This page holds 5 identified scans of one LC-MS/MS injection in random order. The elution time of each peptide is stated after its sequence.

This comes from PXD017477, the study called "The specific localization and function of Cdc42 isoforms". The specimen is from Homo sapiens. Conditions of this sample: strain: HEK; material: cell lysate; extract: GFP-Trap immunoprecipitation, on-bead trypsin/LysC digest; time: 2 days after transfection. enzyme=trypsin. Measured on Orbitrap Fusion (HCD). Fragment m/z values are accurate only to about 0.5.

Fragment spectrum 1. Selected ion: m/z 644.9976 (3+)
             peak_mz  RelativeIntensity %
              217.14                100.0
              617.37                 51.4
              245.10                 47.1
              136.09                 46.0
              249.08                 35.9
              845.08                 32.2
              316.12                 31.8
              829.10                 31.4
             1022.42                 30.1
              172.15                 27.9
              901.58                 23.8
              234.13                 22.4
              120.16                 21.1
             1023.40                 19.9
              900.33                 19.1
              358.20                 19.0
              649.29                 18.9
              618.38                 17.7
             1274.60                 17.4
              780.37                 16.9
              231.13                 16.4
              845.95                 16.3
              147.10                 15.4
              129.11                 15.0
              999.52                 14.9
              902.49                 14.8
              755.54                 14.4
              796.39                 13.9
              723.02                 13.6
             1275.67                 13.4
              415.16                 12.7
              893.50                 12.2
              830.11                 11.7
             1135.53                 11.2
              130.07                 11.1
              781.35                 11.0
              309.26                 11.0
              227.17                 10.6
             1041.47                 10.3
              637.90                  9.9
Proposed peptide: MLDEAVFQVFKDYISK
Confidence in the match: 0.99
Other candidates: n/a
What each peak is: a2 217.14, b2 245.10, Y immonium 136.09, y14^2 845.08, y15^2 901.58, y2 234.13, F immonium 120.16, y7 900.33, y10 1274.60, y1 147.10, y1-H2O 129.11, y8 999.52, y12^2 723.02, y10 iso1 1275.67, b2-H2O 227.17, y10^2 637.90
Recorded at 102.9 min

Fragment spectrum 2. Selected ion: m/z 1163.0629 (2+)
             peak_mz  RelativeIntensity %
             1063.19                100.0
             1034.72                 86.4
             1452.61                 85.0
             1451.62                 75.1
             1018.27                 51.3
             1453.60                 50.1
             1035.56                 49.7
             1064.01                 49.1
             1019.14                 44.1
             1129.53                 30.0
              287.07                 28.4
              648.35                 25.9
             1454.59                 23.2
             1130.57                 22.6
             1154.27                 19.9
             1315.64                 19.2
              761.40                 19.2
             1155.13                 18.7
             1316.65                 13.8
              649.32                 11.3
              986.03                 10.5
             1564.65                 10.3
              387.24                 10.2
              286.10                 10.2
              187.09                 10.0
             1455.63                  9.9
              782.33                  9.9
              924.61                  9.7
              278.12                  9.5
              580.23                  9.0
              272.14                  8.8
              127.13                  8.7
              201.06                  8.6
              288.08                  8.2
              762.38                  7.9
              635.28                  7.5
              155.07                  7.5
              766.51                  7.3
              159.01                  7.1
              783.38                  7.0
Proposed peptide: SLGPPQGEEDSVPRDLPSWMK
Confidence in the match: 0.99
Other candidates: n/a
What each peak is: y19^2 1063.19, y18^2 1034.72, y9 1129.53, y5 648.35, y9 iso1 1130.57, prec-H2O^2 1154.27, y11 1315.64, y6 761.40, y11 iso1 1316.65, y5 iso1 649.32, y17^2 986.03, b15 1564.65, y2 278.12, b6 580.23, b2 201.06, y6 iso1 762.38, b8 766.51, W immonium 159.01
Recorded at 65.7 min

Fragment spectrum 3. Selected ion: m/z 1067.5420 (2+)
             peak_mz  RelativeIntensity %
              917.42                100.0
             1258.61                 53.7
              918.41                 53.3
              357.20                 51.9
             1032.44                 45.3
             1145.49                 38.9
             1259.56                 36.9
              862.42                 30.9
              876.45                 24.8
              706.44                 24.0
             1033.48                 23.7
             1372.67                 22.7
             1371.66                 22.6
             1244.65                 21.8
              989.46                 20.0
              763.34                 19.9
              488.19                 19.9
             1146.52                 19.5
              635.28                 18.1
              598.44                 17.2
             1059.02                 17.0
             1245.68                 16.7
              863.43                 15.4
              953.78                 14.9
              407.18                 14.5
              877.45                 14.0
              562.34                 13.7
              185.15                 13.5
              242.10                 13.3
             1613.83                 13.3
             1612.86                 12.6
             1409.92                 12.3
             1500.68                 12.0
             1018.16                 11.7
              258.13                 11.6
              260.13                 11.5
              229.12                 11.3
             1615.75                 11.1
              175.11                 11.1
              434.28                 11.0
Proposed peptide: VEQMFQILLDPEEKGTEK
Confidence in the match: 0.99
Other candidates: n/a
What each peak is: y8 917.42, y11 1258.61, y8 iso1 918.41, b3 357.20, y9 1032.44, y10 1145.49, y11 iso1 1259.56, b7 876.45, y9 iso1 1033.48, y12 iso1 1372.67, y12 1371.66, b8 989.46, b6 763.34, b4 488.19, y10 iso1 1146.52, b5 635.28, y16^2 953.78, b7 iso1 877.45, y5 562.34, y17^2 1018.16, y2-H2O 258.13, b2 229.12, y4 434.28
Recorded at 75.4 min

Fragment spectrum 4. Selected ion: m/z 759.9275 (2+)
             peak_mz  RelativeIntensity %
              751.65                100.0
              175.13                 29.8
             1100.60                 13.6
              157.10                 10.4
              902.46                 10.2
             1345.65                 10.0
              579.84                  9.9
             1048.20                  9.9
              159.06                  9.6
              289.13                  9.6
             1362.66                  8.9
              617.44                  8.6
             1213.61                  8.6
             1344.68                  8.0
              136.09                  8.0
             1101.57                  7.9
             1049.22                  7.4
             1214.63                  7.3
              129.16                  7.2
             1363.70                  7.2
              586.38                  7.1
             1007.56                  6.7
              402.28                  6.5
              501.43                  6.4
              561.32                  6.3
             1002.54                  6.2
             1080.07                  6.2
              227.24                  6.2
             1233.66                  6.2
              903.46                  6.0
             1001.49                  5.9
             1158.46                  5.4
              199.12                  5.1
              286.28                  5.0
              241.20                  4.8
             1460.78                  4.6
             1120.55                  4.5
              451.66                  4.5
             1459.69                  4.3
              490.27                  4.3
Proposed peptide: RELLFNEVVIMR
Confidence in the match: 0.99
Other candidates: n/a
What each peak is: y1 175.13, b9 1100.60, y1-H2O 157.10, b7 902.46, y11-NH3 1345.65, y2-NH3 289.13, y11 1362.66, y5 or y10^2 617.44, b10 1213.61, b11 1344.68, b9 iso1 1101.57, b10 iso1 1214.63, a1 129.16, y11 iso1 1363.70, y8 1007.56, y3-NH3 402.28, y10 1233.66, b7 iso1 903.46, b8 1001.49, b2 286.28, y9 1120.55
Recorded at 64.8 min

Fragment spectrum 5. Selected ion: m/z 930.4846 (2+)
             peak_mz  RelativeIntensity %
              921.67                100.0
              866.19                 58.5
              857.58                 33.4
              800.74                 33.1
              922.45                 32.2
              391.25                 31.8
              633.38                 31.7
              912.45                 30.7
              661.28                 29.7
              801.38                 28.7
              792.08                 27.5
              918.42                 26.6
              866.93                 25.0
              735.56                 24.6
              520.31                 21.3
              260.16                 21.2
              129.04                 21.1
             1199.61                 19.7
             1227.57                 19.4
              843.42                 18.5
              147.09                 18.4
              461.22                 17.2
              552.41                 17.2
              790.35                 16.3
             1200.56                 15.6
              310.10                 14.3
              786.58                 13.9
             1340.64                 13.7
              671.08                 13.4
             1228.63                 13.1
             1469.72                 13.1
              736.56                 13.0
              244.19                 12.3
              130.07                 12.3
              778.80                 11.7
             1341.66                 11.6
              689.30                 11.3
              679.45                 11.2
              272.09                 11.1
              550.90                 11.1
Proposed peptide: EMREDEKPLVLEMLK
Confidence in the match: 0.99
Other candidates: n/a
What each peak is: prec-H2O^2 921.67, y14^2 866.19, b14^2 857.58, y13^2 800.74, y3 391.25, y5 633.38, b5 661.28, b7 918.42, b12^2 735.56, y4 520.31, y2 260.16, y1-H2O 129.04, y10 or a10 1199.61, b10 1227.57, y1 147.09, b6 790.35, b11 1340.64, b11^2 671.08, b10 iso1 1228.63, b12 1469.72, b11 iso1 1341.66
Recorded at 55.9 min